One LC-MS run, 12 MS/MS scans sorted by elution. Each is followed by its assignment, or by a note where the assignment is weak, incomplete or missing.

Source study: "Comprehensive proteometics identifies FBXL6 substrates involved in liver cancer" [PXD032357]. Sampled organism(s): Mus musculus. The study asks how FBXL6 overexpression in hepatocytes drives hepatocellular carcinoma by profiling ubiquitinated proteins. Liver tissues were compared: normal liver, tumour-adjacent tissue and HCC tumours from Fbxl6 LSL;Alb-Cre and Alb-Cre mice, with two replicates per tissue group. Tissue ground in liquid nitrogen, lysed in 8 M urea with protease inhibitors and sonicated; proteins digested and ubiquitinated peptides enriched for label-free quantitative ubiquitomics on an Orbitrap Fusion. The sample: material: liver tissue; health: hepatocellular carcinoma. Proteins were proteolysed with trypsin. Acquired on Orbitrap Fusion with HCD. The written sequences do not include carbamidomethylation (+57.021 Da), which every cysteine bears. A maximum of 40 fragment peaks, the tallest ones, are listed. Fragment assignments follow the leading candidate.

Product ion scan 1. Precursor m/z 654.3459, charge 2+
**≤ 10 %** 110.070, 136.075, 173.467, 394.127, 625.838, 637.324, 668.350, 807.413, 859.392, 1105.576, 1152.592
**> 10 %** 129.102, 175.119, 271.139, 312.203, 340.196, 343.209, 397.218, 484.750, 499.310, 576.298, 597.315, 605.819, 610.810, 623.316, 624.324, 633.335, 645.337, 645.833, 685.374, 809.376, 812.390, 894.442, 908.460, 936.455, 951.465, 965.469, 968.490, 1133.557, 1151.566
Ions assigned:
| m/z | ion |
|---|---|
| 175.12 | y1 |
| 343.21 | y3 |
| 499.31 | y4 |
| 685.37 | y6 |
| 968.49 | y9 |
| 484.75 | y9^2+ |
| 605.82 | y10^2+ |
| 340.20 | b2 |
| 397.22 | b3 |
| 623.32 | b5 |
| 809.38 | b7 |
| 965.47 | b8 |
| 1133.56 | b10 |
| 668.35 | y6-NH3 |
| 894.44 | y8-NH3 |
| 951.47 | y9-NH3 |
| 312.20 | a2 |
| 1105.58 | a10 |
| 645.34 | precursor-H2O^2+ |
| 645.83 | precursor-NH3^2+ |
Sequences that fit:
#1 PK[GG]GPEGERPAR [very high, 99%]
Theoretical neutral mass: 1306.6742 Da; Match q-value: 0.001

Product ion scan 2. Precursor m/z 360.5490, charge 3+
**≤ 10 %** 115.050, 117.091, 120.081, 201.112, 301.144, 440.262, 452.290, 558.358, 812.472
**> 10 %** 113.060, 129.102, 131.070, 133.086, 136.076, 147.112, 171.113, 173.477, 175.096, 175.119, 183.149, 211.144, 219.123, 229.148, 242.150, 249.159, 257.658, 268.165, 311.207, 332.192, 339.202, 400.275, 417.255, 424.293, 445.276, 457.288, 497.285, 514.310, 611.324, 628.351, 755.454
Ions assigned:
| m/z | ion |
|---|---|
| 175.12 | y1 |
| 417.26 | y2 |
| 514.31 | y3 |
| 257.66 | y3^2+ |
| 628.35 | y4 |
| 812.47 | y6 |
| 211.14 | b2 |
| 268.17 | b3 |
| 339.20 | b4 |
| 452.29 | b5 |
| 497.29 | y3-NH3 |
| 611.32 | y4-NH3 |
| 183.15 | a2 |
| 311.21 | a4 |
| 424.29 | a5 |
| 171.11 | internal IG |
| 242.15 | internal IGA |
Sequences that fit:
#1 PIGALNPK[GG]R [very high, 99%]
Theoretical neutral mass: 1078.6247 Da; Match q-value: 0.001

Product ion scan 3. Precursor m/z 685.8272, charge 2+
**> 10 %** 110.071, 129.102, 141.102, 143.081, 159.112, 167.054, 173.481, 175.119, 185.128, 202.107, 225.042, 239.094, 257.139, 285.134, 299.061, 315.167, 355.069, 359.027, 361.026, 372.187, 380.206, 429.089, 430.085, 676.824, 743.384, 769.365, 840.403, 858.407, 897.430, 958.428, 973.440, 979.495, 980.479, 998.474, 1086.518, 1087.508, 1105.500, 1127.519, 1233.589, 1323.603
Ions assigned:
| m/z | ion |
|---|---|
| 175.12 | y1 |
| 769.37 | y6 |
| 840.40 | y7 |
| 897.43 | y8 |
| 998.47 | y9 |
| 1127.52 | y10 |
| 372.19 | b2 |
| 676.82 | precursor-NH3^2+ |
Sequences that fit:
#1 K[GG]ETGASSFLCR as its M+1 isotope [high, 90%]
Theoretical neutral mass: 1368.6456 Da; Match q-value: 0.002

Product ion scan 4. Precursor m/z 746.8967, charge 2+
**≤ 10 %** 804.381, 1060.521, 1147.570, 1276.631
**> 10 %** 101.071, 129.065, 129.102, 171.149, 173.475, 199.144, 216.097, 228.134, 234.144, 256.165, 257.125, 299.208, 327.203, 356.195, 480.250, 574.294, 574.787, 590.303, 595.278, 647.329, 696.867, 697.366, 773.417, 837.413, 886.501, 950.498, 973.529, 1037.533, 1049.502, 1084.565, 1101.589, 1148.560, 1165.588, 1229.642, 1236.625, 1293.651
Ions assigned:
| m/z | ion |
|---|---|
| 234.14 | y2 |
| 480.25 | y4 |
| 595.28 | y5 |
| 837.41 | y6 |
| 950.50 | y7 |
| 1037.53 | y8 |
| 1165.59 | y9 |
| 1236.63 | y10 |
| 1293.65 | y11 |
| 647.33 | y11^2+ |
| 696.87 | y12^2+ |
| 199.14 | b2 |
| 256.17 | b3 |
| 327.20 | b4 |
| 129.10 | y1-H2O |
| 773.42 | y6-CH4SO |
| 886.50 | y7-CH4SO |
| 973.53 | y8-CH4SO |
| 1101.59 | y9-CH4SO |
| 1147.57 | y9-H2O |
| 1148.56 | y9-NH3 |
| 574.29 | y9-H2O^2+ |
| 574.79 | y9-NH3^2+ |
| 1276.63 | y11-NH3 |
| 171.15 | a2 |
| 299.21 | a4 |
| 129.07 | internal GA |
| 216.10 | internal QS |
| 228.13 | internal VGA |
| 257.13 | internal GAQ |
| 356.20 | internal VGAQ |
| 101.07 | immonium Q |
| 697.37 | y12^2+ isotope |
Sequences that fit:
#1 VVGAQSLK[GG]DM[Oxidation]VSK as its M+1 isotope [very high, 99%]
Theoretical neutral mass: 1490.7763 Da; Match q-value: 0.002

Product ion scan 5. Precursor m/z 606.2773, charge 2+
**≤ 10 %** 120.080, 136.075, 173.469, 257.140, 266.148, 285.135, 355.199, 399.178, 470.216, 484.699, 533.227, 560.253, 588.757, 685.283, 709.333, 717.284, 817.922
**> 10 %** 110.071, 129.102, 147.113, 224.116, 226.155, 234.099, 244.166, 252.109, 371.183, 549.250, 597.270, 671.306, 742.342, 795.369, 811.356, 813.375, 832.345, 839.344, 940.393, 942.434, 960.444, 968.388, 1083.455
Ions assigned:
| m/z | ion |
|---|---|
| 147.11 | y1 |
| 244.17 | y2 |
| 671.31 | y5 |
| 742.34 | y6 |
| 813.38 | y7 |
| 960.44 | y8 |
| 549.25 | y9^2+ |
| 252.11 | b3 |
| 399.18 | b4 |
| 470.22 | b5 |
| 968.39 | b9 |
| 484.70 | b9^2+ |
| 533.23 | b10^2+ |
| 129.10 | y1-H2O |
| 226.16 | y2-H2O |
| 795.37 | y7-H2O |
| 942.43 | y8-H2O |
| 234.10 | b3-H2O |
| 224.12 | a3 |
| 371.18 | a4 |
| 940.39 | a9 |
| 597.27 | precursor-H2O^2+ |
| 257.14 | internal HF-CO |
| 285.14 | internal HF |
| 110.07 | immonium H |
| 120.08 | immonium F |
Sequences that fit:
#1 GGHFAAFEEPK with a sodium ion in place of a proton (+21.982 Da) (unlocalised) [high, 85%]
#2 GGHFAAFEEPK and a sodium ion in place of a proton (+21.982 Da), position not fixed by the fragments [very low, 5%]

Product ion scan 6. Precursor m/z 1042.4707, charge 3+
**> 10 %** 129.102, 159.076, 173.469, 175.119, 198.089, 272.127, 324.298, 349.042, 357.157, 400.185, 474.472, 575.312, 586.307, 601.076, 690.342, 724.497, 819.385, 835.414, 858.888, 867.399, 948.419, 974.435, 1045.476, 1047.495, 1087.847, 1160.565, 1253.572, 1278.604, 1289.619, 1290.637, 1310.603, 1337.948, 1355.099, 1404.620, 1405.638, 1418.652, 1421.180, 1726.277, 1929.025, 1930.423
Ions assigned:
| m/z | ion |
|---|---|
| 175.12 | y1 |
| 575.31 | y5 |
| 690.34 | y6 |
| 819.39 | y7 |
| 948.42 | y8 |
| 1047.50 | y9 |
| 1289.62 | y10 |
| 1418.65 | y11 |
| 867.40 | y14^2+ |
| 1045.48 | y17^2+ |
| 1310.60 | y22^2+ |
| 1404.62 | y24^2+ |
| 159.08 | b2 |
| 858.89 | y14-NH3^2+ |
| 198.09 | b3-H2O |
| 400.19 | b5-H2O |
| 357.16 | internal PVC |
Sequences that fit:
#1 ASGTTSN[Deamidated]GETKPVCPAM[Oxidation]EK[GG]VEEDGTLER as its M+1 isotope [high, 90%]
Theoretical neutral mass: 3123.3972 Da

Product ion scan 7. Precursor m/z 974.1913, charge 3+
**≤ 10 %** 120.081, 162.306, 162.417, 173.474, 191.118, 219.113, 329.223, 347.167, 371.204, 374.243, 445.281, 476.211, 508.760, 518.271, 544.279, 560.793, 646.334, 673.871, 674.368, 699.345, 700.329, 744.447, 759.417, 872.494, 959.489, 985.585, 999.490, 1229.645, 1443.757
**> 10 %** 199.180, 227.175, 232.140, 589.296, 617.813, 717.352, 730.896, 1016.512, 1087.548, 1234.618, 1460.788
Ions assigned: nothing assigned
Sequences that fit: unassigned

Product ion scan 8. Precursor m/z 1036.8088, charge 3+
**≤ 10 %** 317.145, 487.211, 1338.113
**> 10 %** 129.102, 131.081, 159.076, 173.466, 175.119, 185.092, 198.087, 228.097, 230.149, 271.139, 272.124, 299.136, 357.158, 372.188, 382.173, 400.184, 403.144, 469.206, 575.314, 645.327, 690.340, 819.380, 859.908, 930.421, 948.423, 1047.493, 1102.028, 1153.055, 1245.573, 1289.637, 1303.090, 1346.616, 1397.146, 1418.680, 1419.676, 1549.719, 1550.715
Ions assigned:
| m/z | ion |
|---|---|
| 175.12 | y1 |
| 575.31 | y5 |
| 690.34 | y6 |
| 819.38 | y7 |
| 948.42 | y8 |
| 1047.49 | y9 |
| 1289.64 | y10 |
| 1418.68 | y11 |
| 1549.72 | y12 |
| 159.08 | b2 |
| 317.15 | b4 |
| 930.42 | y8-H2O |
| 198.09 | b3-H2O |
| 299.14 | b4-H2O |
| 400.18 | b5-H2O |
| 487.21 | b6-H2O |
| 131.08 | a2 |
| 230.15 | internal TK |
| 357.16 | internal PVC |
| 372.19 | internal EK[GG] |
| 403.14 | internal N[Deamidated]GET |
| 1550.72 | y12 isotope |
Sequences that fit:
#1 ASGTTSN[Deamidated]GETKPVCPAMEK[GG]VEEDGTLER [high, 90%]
Theoretical neutral mass: 3107.4023 Da

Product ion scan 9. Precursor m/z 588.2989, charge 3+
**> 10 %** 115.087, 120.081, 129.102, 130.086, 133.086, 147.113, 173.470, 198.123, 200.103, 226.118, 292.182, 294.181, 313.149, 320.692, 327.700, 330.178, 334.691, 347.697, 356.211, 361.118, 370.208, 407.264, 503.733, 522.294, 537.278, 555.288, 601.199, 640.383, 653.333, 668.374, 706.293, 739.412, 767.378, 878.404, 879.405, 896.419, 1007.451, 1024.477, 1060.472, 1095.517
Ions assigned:
| m/z | ion |
|---|---|
| 147.11 | y1 |
| 294.18 | y2 |
| 407.26 | y3 |
| 522.29 | y4 |
| 653.33 | y5 |
| 767.38 | y6 |
| 896.42 | y7 |
| 1024.48 | y8 |
| 1095.52 | y9 |
| 226.12 | b2 |
| 313.15 | b3 |
| 555.29 | b4 |
| 668.37 | b5 |
| 334.69 | b5^2+ |
| 739.41 | b6 |
| 370.21 | b6^2+ |
| 129.10 | y1-H2O |
| 130.09 | y1-NH3 |
| 878.40 | y7-H2O |
| 1007.45 | y8-NH3 |
| 503.73 | y8-H2O^2+ |
| 537.28 | b4-H2O |
| 198.12 | a2 |
| 640.38 | a5 |
| 200.10 | internal AQ |
| 330.18 | internal SK[GG] |
| 361.12 | internal NMD |
| 120.08 | immonium F |
Sequences that fit:
#1 PQSK[GG]LAQENMDLFK [very high, 99%]
Theoretical neutral mass: 1761.8720 Da; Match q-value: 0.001

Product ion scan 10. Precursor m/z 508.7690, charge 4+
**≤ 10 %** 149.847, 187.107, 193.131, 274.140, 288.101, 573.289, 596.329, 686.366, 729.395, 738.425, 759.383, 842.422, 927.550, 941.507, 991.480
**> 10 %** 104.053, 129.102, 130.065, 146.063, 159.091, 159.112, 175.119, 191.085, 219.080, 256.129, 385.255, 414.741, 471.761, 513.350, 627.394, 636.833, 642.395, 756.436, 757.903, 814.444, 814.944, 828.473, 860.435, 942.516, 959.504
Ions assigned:
| m/z | ion |
|---|---|
| 175.12 | y1 |
| 385.26 | y3 |
| 193.13 | y3^2+ |
| 513.35 | y4 |
| 642.40 | y5 |
| 828.47 | y6 |
| 414.74 | y6^2+ |
| 636.83 | y10^2+ |
| 757.90 | y11^2+ |
| 814.44 | y12^2+ |
| 219.08 | b2 |
| 288.10 | b3-H2O |
| 191.09 | a2 |
| 159.11 | internal SV-CO |
| 187.11 | internal SV |
| 256.13 | internal SSV-H2O |
| 274.14 | internal SSV |
| 104.05 | immonium M |
| 159.09 | immonium W |
| 814.94 | y12^2+ isotope |
Sequences that fit:
#1 MSSVLK[GG]DETVWEKPLR [low, 55%]
#2 MSSVLKDETVWEK[GG]PLR [low, 40%]

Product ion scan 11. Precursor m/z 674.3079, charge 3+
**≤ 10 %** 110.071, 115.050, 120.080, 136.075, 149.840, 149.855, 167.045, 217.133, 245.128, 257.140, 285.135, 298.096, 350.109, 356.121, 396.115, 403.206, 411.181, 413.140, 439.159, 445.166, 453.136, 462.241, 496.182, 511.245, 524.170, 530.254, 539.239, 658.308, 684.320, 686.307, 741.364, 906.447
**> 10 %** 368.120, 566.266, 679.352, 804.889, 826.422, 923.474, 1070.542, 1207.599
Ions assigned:
| m/z | ion |
|---|---|
| 403.21 | y3 |
| 566.27 | y4 |
| 679.35 | y5 |
| 826.42 | y6 |
| 923.47 | y7 |
| 462.24 | y7^2+ |
| 1070.54 | y8 |
| 1207.60 | y9 |
| 684.32 | y10^2+ |
| 804.89 | y13^2+ |
| 115.05 | b2 |
| 413.14 | b5 |
| 906.45 | y7-NH3 |
| 396.12 | b5-NH3 |
| 453.14 | b6-NH3 |
| 524.17 | b7-NH3 |
| 217.13 | internal FP-CO |
| 245.13 | internal FP |
| 257.14 | internal HF-CO |
| 285.14 | internal HF |
| 298.10 | internal CH |
| 356.12 | internal GNSN[Ammonia-loss] |
| 411.18 | internal LCH |
| 445.17 | internal CHF |
| 110.07 | immonium H |
| 120.08 | immonium F |
| 136.08 | immonium Y |
Sequences that fit:
#1 GGNSN[Ammonia-loss]GALCHFPFLYNNR [low, 40%]
#2 GGN[Ammonia-loss]SNGALCHFPFLYNNR [very low, 35%]
#3 something else [very low, 25%]

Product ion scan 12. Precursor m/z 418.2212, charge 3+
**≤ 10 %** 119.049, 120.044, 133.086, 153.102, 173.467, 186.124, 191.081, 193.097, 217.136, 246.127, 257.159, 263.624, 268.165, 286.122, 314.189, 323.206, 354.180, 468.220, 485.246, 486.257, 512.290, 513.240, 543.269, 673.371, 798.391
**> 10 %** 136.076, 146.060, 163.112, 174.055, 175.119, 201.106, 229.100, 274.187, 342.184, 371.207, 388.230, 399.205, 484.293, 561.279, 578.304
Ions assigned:
| m/z | ion |
|---|---|
| 175.12 | y1 |
| 274.19 | y2 |
| 388.23 | y3 |
| 578.30 | y4 |
| 798.39 | y6 |
| 229.10 | b2 |
| 342.18 | b3 |
| 512.29 | b5 |
| 257.16 | y2-NH3 |
| 371.21 | y3-NH3 |
| 561.28 | y4-NH3 |
| 201.11 | a2 |
| 314.19 | a3 |
| 484.29 | a5 |
| 136.08 | immonium Y |
Sequences that fit:
#1 PMILGYW[Trp->Kynurenin]NVR [high, 90%]
Theoretical neutral mass: 1251.6434 Da; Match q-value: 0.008